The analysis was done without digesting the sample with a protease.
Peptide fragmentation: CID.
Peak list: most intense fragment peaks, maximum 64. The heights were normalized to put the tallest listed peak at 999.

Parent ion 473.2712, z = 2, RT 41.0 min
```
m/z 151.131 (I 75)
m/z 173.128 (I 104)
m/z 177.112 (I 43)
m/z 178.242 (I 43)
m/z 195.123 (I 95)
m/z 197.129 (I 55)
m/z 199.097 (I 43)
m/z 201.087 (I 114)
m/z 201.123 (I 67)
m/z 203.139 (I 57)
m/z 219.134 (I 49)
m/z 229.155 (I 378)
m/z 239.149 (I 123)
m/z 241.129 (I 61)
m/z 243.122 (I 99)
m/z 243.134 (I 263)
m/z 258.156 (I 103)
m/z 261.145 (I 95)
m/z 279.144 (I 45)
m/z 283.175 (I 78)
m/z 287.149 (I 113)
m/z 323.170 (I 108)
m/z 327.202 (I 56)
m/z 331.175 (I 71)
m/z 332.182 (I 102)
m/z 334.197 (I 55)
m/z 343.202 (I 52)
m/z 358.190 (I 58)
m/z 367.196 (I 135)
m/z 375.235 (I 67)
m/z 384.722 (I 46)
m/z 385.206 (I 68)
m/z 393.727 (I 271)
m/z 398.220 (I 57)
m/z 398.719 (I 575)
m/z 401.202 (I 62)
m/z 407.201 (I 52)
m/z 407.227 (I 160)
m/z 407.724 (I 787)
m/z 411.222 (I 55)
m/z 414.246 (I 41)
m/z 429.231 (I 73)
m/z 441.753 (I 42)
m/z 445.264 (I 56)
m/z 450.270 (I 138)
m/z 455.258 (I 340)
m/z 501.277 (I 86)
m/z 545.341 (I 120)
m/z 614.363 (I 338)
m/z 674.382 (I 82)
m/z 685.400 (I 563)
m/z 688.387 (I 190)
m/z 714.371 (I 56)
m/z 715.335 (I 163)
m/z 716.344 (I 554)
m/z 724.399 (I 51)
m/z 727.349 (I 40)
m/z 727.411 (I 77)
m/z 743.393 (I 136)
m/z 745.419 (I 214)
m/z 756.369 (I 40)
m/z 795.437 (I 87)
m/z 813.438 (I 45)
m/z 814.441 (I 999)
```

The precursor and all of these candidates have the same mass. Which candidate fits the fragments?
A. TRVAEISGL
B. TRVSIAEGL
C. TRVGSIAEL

The answer is C.

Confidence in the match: 99%
Peaks accounted for: 173.13 [int. SI-CO], 201.09 [int. AE], 201.12 [int. SI], 241.13 [b2-NH3], 243.13 [y2-H2O], 258.16 [b2], 261.15 [y2], 332.18 [y3], 334.20 [b7-H2O++], 343.20 [b7++], 398.72 [b8-H2O++], 401.20 [int. SIAE], 407.72 [b8++], 414.25 [b4], 445.26 [y4], 501.28 [b5], 614.36 [b6], 685.40 [b7], 688.39 [y7], 814.44 [b8]